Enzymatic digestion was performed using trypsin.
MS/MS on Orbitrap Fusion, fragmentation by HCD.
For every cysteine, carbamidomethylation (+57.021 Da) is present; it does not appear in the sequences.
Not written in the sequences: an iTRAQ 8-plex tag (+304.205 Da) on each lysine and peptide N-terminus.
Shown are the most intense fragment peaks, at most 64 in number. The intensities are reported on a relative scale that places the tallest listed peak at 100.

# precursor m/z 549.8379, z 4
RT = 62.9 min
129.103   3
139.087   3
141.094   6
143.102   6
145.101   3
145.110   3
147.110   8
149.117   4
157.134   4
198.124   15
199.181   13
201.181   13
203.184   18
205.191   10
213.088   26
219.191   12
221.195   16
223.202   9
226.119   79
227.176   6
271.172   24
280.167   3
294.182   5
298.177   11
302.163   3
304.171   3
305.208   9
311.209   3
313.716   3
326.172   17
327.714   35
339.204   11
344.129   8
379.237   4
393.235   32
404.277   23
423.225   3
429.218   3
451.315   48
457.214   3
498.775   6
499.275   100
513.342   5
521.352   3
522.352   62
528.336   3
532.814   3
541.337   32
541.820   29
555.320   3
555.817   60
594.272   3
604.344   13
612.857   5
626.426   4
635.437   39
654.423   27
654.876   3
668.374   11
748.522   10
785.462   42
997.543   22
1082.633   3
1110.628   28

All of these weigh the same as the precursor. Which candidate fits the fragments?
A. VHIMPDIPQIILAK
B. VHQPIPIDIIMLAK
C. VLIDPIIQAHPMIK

Answer: A
Match counts for b and y ions: 17 for A, 6 for B and 2 for C.

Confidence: confident, 99%
Fragment matches: internal PQ-CO at 198.124, internal II-CO at 199.181, internal PD at 213.088, internal PQ at 226.119, internal II at 227.176, b2^2+ at 271.172, internal PDI at 326.172, b3^2+ at 327.714, internal IPQ at 339.204, internal MPD at 344.129, b4^2+ at 393.235, b1 at 404.277, internal PDIP at 423.225, y1 at 451.315, internal IMPD at 457.214, b6^2+ at 499.275, a2 at 513.342, y2 at 522.352, b2 at 541.337, b7^2+ at 555.817, b8^2+ at 604.344, a3 at 626.426, y3 at 635.437, b3 at 654.423, b9^2+ at 668.374, y4 at 748.522, b4 at 785.462, b6 at 997.543, a7 at 1082.633, b7 at 1110.628